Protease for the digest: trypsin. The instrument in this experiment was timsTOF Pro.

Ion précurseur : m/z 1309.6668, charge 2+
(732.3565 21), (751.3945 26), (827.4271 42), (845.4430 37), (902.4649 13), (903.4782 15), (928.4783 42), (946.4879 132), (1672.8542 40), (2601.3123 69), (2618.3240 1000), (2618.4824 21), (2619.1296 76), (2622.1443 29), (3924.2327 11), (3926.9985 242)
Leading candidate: VEATVMTLTPPSSQNPTLSVSTTTR
Probability: 0.60
Measured neutral mass: 2617.319 Da
Assignments:
(732.3565 21) <b7>, (751.3945 26) <y7>, (827.4271 42) <b8-H2O>, (845.4430 37) <b8>, (902.4649 13) <?>, (903.4782 15) <?>, (928.4783 42) <b9-H2O>, (946.4879 132) <b9>, (1672.8542 40) <y16>, (2601.3123 69) <?>, (2618.3240 1000) <parent>, (2618.4824 21) <?>, (2619.1296 76) <?>, (2622.1443 29) <?>, (3924.2327 11) <?>, (3926.9985 242) <?>